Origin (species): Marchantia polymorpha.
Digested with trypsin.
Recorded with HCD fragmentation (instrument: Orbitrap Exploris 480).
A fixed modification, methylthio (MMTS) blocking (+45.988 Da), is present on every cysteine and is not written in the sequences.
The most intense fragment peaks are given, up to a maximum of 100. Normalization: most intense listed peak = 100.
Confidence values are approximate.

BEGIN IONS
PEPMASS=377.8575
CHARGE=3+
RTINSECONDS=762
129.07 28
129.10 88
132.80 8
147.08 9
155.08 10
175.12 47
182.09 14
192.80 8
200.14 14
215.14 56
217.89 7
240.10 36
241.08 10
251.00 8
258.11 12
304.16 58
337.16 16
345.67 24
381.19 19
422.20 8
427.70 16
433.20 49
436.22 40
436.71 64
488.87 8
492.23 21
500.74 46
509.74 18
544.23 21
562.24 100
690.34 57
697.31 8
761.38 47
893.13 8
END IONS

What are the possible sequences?
LEQAKEEER, firm

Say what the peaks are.
y1+ +R (175.12), y2+ +E (304.16), y3+ +E (433.20), y4+ +E (562.24), y5+ +K (690.34), y5++ (345.67), y6+ +A (761.38), y6++ (381.19), y8++ +EQ (509.74), y4-H2O+ (544.23), y5-NH3++ (337.16), y7-H2O++ (436.22), y7-NH3++ (436.71), y8-H2O++ (500.74), a2+ (215.14), internal-AK (200.14), internal-EQ-H2O (240.10), internal-EQ (258.11)

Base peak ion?
The ion y4+ accounts for m/z 562.24: the last 4 residues (EEER), charge 1+.

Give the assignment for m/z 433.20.
The identity of the m/z 433.20 peak is y3+: the last 3 residues (EER), charge 1+.

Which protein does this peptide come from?
CWF21 domain-containing protein (AXG93_517s1310, A0A176VLH2), residues 238 to 246.

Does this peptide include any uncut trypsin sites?
The number of missed sites is 1: after K5.